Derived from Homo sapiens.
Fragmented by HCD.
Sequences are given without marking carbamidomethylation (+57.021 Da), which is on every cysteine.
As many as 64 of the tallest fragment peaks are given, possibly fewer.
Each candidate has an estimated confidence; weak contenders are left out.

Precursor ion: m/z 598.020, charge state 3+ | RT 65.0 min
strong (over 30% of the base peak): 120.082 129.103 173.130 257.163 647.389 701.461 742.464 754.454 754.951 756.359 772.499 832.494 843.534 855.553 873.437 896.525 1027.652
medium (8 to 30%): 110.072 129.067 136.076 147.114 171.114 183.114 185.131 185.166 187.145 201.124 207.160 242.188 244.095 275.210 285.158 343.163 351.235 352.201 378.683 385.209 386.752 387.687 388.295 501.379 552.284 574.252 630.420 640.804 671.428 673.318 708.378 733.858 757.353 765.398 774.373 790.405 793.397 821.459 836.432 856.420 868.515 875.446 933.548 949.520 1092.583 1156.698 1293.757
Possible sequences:
- GAGVTLHEALAAAELLKK, probability 99%
Modifications: none | Formula: C80H138N22O24 | Calculated monoisotopic mass: 1791.0254 Da | Matched intensity: 54% | Backbone bonds with an ion: 14 of 17 | Protein match: Transketolase (TKT, P29401) | Position in protein: 507-524 | Protein's organism: Homo sapiens | Neutral mass: 1791.038 Da
Fragment matches: imm H = 110.072, b2 = 129.067, y1-H2O = 129.103, y1 = 147.114, a4 = 257.163, y2 = 275.210, b4 = 285.158, int(AAAE) = 343.163, y6++ = 351.235, int(TLH) = 352.201, int(EALA) = 385.209, y7++ = 386.752, y3 = 388.295, y4 = 501.379, y5 = 630.420, y12++ = 647.389, y6 = 701.461, y14++ = 754.454, y14++ M+1 = 754.951, b8 = 765.398, y7 = 772.499, y16++ = 832.494, b9 = 836.432, y8 = 843.534, prec++ = 896.525, b10 = 949.520, y10 = 1027.652, y11 = 1156.698, y12 = 1293.757